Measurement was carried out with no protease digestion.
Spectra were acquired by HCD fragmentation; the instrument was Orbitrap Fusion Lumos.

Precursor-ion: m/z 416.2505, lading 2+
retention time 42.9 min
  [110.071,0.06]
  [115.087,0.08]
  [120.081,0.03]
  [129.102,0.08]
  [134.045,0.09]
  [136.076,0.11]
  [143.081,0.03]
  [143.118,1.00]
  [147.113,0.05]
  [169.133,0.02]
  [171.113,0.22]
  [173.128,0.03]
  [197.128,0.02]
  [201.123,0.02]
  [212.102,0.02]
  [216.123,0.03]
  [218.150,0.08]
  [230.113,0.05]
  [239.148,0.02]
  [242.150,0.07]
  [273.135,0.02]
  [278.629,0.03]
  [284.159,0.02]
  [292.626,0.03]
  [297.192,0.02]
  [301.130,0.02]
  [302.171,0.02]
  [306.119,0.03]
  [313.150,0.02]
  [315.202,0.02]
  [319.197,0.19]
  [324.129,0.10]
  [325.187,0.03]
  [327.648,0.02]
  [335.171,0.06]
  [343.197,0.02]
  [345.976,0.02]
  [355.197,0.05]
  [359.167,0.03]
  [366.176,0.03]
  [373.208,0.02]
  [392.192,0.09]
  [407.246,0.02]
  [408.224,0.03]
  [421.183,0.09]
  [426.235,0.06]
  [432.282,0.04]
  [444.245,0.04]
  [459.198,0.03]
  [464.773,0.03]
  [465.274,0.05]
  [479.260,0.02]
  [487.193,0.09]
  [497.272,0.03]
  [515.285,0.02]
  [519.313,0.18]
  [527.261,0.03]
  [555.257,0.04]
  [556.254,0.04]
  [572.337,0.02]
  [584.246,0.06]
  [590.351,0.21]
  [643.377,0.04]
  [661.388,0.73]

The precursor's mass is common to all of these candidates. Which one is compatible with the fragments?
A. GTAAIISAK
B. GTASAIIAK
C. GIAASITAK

It is C, GIAASITAK.

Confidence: 99%
Peak labels:
115.087 → internal AA-28
129.102 → y1-18
143.081 → internal AA
143.118 → a2
147.113 → y1
171.113 → b2
201.123 → y2-17
212.102 → internal AAS-18
218.150 → y2
230.113 → internal AAS
242.150 → b3
302.171 → y3-17
319.197 → y3
343.197 → internal IAAS
373.208 → internal ASIT
407.246 → precursor-18^2
432.282 → y4
519.313 → y5
572.337 → y6-18
590.351 → y6
643.377 → y7-18
661.388 → y7